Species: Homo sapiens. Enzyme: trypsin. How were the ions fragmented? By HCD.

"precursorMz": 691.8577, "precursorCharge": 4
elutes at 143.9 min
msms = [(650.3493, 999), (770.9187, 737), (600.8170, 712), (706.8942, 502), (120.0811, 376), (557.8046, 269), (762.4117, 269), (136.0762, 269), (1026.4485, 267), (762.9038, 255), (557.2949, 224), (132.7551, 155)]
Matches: {"SATLM(ox)VYEDVVQIVSGFQGARPQPR": "fairly high, 90%"}
Precursor mass error: +0.1 ppm | Matched intensity: 86% | Bond coverage: 6 of 24 | Protein: Protein FAM171A1 (FAM171A1, Q5VUB5) | Species: Homo sapiens | Order not fixed by the main ion series: S1-D9, G16-R25
Fragment matches: 120.0811 (imm. F), 136.0762 (imm. Y), 557.2949 (y10++), 600.8170 (y11++), 650.3493 (y12++), 706.8942 (y13++), 762.4117 (y14-NH3++), 770.9187 (y14++), 1026.4485 (b9)